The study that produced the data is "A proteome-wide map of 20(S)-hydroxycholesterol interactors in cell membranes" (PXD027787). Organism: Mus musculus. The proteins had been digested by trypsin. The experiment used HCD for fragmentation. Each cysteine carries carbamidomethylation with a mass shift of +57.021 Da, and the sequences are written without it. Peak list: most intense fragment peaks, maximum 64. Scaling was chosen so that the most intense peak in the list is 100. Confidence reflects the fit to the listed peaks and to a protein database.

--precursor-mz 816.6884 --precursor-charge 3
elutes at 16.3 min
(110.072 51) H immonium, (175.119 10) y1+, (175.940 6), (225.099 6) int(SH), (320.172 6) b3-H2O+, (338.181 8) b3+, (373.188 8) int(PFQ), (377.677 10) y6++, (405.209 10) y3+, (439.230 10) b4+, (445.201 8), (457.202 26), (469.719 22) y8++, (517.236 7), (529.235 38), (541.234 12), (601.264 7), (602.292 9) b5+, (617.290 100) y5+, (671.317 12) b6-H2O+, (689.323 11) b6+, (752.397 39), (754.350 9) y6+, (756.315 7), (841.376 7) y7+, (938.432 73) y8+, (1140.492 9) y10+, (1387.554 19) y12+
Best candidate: LSHTYSPFQSCSDPSHPDTER
Assignment confidence: 0.99
Close rivals: nothing close
Mass error: -0.6 ppm
Share of listed intensity explained: 72%
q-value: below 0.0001
Source protein: Chitobiosyldiphosphodolichol beta-mannosyltransferase (Alg1, Q921Q3)
Residues: 237-257
Observed mass: 2447.043 Da
Residues the ladder does not order: L1-H3, P7-Q9, S10-C11, S12-D13, P17-D18, T19-E20